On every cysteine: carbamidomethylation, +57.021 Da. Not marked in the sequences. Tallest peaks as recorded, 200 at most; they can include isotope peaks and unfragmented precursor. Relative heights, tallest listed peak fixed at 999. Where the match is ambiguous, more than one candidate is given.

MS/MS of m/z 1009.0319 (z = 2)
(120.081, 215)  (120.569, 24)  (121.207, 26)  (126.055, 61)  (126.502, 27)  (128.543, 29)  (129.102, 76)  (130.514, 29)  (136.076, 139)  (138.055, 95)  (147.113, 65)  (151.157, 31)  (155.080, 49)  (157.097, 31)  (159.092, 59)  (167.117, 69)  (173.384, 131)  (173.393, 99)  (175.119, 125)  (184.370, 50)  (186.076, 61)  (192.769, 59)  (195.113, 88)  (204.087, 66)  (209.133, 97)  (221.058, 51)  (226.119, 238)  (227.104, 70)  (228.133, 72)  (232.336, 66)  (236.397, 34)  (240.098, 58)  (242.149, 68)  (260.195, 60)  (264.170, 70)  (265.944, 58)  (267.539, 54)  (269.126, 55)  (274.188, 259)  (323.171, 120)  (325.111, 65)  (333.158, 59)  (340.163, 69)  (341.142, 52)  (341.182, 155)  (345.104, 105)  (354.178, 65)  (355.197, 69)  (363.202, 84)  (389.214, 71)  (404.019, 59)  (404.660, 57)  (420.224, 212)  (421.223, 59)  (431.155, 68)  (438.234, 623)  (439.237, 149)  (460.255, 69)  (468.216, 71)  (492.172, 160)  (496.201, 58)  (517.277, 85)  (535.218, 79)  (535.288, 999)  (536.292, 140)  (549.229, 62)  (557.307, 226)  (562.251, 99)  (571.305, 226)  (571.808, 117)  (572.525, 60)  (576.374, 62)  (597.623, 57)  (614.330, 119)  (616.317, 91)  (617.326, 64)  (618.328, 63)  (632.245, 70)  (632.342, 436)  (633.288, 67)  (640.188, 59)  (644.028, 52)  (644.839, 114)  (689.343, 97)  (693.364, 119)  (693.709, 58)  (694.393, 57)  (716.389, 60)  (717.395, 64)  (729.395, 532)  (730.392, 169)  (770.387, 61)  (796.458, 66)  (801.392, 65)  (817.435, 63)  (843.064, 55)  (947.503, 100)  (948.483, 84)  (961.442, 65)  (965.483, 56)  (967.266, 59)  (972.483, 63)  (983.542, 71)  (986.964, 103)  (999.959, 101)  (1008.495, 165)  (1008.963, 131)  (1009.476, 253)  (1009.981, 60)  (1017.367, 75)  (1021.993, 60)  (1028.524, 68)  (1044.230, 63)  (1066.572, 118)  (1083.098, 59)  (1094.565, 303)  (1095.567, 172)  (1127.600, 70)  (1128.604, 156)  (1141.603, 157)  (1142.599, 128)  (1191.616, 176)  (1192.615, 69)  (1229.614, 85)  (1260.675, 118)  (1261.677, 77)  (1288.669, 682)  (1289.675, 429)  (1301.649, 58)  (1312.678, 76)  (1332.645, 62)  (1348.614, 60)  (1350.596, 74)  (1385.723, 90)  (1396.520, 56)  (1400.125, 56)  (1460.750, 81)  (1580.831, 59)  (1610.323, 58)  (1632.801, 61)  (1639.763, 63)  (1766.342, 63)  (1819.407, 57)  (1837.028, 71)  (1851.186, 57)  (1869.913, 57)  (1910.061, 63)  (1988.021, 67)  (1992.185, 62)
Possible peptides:
#1 PPPPPAPYGPGIFPPPPPQP (0.99)
Mods: none | Elemental formula: C101H141N21O23 | Precursor error: -0.8 ppm | Share of listed intensity explained: 44% | Backbone bonds with an ion: 11 of 19 | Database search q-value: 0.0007 | Specificity: one end was not made by the enzyme | Order not fixed by the main ion series: P5-A6, P7-Y8, G9-G11, P18-P20
Annotated peaks: 341.182 y3+ +PQP | 438.234 y4+ +P | 535.288 y5+ +P | 632.342 y6+ +P | 729.395 y7+ +P | 1460.750 y14+ | 195.113 b2+ +PP | 389.214 b4+ +PP | 557.307 b6+ +PA | 817.435 b8+ +PY | 1028.524 b11+ +GPG | 1141.603 b12+ +I | 1288.669 b13+ +F | 1385.723 b14+ +P | 226.119 y2-H2O+ | 227.104 y2-NH3+ | 323.171 y3-H2O+ | 420.224 y4-H2O+ | 167.117 a2+ | 264.170 a3+ | 1260.675 a13+ | 363.202 internal PPPA | 439.237 internal FPPP | 460.255 internal PPPPA | 517.277 internal PPPPQ | 614.330 internal PPPPPQ | 120.081 imm F | 136.076 imm Y | 421.223 y4-H2O+ isotope | 536.292 y5+ isotope | 730.392 y7+ isotope | 1142.599 b12+ isotope | 1261.677 a13+ isotope | 1289.675 b13+ isotope

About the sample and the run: Experimental condition: organism: human gut microbiota; material: fecal microbes (stool). The peptides come from proteins digested with trypsin. These are HCD spectra acquired on Orbitrap Fusion.